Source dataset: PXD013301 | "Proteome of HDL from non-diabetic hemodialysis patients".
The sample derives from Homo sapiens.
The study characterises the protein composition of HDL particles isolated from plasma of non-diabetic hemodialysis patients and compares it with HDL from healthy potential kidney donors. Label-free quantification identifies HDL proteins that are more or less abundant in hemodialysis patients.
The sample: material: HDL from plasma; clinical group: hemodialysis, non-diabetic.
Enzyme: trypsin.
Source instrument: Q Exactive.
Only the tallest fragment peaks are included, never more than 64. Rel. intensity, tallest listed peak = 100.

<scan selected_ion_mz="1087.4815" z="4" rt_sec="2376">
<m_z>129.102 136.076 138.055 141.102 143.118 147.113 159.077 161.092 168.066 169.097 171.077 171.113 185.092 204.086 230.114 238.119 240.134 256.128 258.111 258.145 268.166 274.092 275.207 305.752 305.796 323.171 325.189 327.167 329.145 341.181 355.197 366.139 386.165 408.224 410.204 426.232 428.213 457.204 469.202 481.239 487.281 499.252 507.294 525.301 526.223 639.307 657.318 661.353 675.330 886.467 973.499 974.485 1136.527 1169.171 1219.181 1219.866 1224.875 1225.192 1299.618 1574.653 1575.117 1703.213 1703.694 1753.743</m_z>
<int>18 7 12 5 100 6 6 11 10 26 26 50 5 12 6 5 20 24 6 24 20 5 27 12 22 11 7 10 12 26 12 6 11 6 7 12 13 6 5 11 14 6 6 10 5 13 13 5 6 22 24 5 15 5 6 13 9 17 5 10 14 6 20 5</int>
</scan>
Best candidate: GISTSAASPAVGTVGMDM(ox)DEDDDFSKWNFYYSPQSSPDKK, tentative, 45%; or GISTSAASPAVGTVGM(ox)DMDEDDDFSKWNFYYSPQSSPDKK, tentative, 40%
From protein: Apolipoprotein B-100 (APOB, P04114); Location: 3996-4035; Taxon: Homo sapiens; Measured neutral mass: 4345.897 Da
Interpreted peaks (best match): 143.12 is a2; 171.11 is b2; 275.21 is y2; 341.18 is b4-H2O; 169.10 is internal-PA; 973.50 is y9; 258.15 is b3; 256.13 is internal-ASP; 886.47 is y8; 268.17 is internal-PAV; 240.13 is b3-H2O; 129.10 is y1-H2O; 487.28 is y4; 428.21 is b5-H2O; 657.32 is b8-H2O; 426.23 is internal-PAVGT; 355.20 is internal-SPAV; 327.17 is internal-AASP; 1574.65 is y26++; 525.30 is internal-PAVGTV; 1224.88 is y32+++; 325.19 is internal-PAVG; 136.08 is imm. Y; 230.11 is internal-SAA; 147.11 is y1; 675.33 is b8; 499.25 is b6-H2O; 159.08 is internal-SA; 1703.21 is y29++; 661.35 is y6; 238.12 is internal-ASP-H2O; 1299.62 is y11; 185.09 is internal-SP; 141.10 is internal-PA-CO